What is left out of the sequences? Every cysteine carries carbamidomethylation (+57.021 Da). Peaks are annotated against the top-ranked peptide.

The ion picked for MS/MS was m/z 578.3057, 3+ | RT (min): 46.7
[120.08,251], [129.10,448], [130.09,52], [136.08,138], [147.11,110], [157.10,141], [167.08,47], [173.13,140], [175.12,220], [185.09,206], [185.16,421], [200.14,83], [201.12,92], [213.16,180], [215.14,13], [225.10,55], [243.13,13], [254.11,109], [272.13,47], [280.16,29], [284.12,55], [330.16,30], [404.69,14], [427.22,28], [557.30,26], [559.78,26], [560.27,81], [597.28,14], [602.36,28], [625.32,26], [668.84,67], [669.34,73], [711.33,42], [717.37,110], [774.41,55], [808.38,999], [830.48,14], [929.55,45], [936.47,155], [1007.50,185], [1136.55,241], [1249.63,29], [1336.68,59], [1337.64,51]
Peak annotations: immonium Y = 136.08; internal SP-CO = 157.10; internal SP-H2O = 167.08; internal LS-CO = 173.13; y1 = 175.12; internal SP = 185.09; a2 = 185.16; internal AK = 200.14; internal LS = 201.12; b2 = 213.16; internal IE-CO = 215.14; internal IE = 243.13; internal SIE = 330.16; y6^2+ = 404.69; internal PSIE = 427.22; y9-H2O^2+ = 559.78; y9-NH3^2+ = 560.27; y4 = 597.28; y10^2+ = 625.32; y11^2+ = 668.84; y11^2+ isotope = 669.34; y5 = 711.33; y12^2+ = 717.37; y6 = 808.38; y7 = 936.47; y8 = 1007.50; y9 = 1136.55; y10 = 1249.63; y11 = 1336.68
Top hit: VLSPSIEAKPNCYVR
Confidence: firm
Monoisotopic mass: 1731.8978 Da
Mass error: -1.5 ppm
Intensity explained: 74%
Bond coverage: 11 of 14
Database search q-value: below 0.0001

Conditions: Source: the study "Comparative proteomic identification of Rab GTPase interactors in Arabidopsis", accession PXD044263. In terms of species, the sample is from Arabidopsis thaliana. Experimental condition: strain: Col-0; material: roots; treatment: naphthyl acetic acid; dose: 5 µM; time: 3 days after treatment (17 days growth); medium: 0.3x Murashige and Skoog, 1% sucrose, liquid; extract: anti-GFP co-immunoprecipitation of crosslinked microsomes. Enzyme used for proteolysis: trypsin. The mass spectrometer used for acquisition was Q Exactive.